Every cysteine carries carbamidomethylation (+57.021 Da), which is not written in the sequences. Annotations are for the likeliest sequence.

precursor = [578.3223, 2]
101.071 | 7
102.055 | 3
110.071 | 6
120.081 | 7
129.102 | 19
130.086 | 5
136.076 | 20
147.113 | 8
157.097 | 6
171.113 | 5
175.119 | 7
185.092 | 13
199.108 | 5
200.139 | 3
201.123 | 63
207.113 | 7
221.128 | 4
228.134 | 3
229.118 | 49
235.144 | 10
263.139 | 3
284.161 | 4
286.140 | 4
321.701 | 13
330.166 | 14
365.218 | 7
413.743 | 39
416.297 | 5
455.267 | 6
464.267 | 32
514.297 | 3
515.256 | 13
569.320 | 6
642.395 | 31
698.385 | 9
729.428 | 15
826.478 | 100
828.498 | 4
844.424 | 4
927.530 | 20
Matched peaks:
m/z 147.113: y1
m/z 416.297: y3
m/z 642.395: y5
m/z 321.701: y5(2+)
m/z 729.428: y6
m/z 365.218: y6(2+)
m/z 826.478: y7
m/z 413.743: y7(2+)
m/z 927.530: y8
m/z 464.267: y8(2+)
m/z 229.118: b2
m/z 330.166: b3
m/z 129.102: y1-H2O
m/z 130.086: y1-NH3
m/z 455.267: y8-H2O(2+)
m/z 201.123: a2
m/z 569.320: precursor-H2O(2+)
m/z 157.097: internal-PS-CO
m/z 171.113: internal-TP-CO
m/z 185.092: internal-PS
m/z 199.108: internal-TP
m/z 286.140: internal-TPS
m/z 102.055: imm E
Matches:
- DITPSPELRK (0.99)
Modifications: none; Theoretical neutral mass: 1154.6295 Da; Error: +0.4 ppm; Backbone bonds with an ion: 6 of 9

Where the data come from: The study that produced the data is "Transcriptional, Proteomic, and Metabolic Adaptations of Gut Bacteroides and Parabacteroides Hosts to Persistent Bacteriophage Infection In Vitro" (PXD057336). The digest was prepared with trypsin. Which instrument and fragmentation? Orbitrap Exploris 480 and HCD.